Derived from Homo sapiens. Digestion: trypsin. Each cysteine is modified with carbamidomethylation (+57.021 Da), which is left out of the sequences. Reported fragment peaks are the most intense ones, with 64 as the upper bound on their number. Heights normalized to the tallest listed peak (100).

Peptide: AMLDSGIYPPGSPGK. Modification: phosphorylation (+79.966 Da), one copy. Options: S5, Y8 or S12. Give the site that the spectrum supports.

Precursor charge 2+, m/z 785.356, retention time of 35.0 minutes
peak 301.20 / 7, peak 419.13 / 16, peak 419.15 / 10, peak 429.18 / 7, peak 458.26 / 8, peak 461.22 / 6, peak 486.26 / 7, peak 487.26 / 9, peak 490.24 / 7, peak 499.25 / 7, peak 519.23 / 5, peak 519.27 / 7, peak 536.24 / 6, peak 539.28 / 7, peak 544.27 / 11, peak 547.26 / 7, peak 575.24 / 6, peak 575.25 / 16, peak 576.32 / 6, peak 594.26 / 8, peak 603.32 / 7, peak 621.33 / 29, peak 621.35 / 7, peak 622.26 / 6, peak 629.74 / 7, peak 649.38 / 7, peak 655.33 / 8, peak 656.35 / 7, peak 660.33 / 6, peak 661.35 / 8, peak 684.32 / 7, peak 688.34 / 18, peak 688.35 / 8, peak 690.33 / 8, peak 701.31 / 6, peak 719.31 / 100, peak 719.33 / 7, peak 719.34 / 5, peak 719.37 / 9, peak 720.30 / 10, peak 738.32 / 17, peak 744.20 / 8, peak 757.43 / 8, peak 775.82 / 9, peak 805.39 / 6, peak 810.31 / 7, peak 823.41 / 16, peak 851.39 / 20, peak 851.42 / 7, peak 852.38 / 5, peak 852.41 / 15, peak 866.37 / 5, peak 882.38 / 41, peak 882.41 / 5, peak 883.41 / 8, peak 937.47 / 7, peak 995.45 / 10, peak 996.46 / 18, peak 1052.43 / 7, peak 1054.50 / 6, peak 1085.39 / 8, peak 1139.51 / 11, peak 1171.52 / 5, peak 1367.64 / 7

Agreement with y6 at 622.26, y7 at 719.31 and b8 at 851.39 is found for S12 but not for Y8. y7 at 719.31, b8 at 851.39 and y8 at 882.38 can be explained by S12 but not by S5. The modification sits at S12, so the peptide is AMLDSGIYPPGS(ph)PGK.

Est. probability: 0.99
Matched peaks: 419.13 = int(PPGS(ph)), 547.26 = a6, 575.25 = b6, 621.33 = y7-H3PO4, 622.26 = y6, 684.32 = y13^2, 688.34 = b7, 701.31 = y7-H2O, 719.31 = y7, 851.39 = b8, 882.38 = y8, 995.45 = y9, 1139.51 = y11, 1367.64 = y13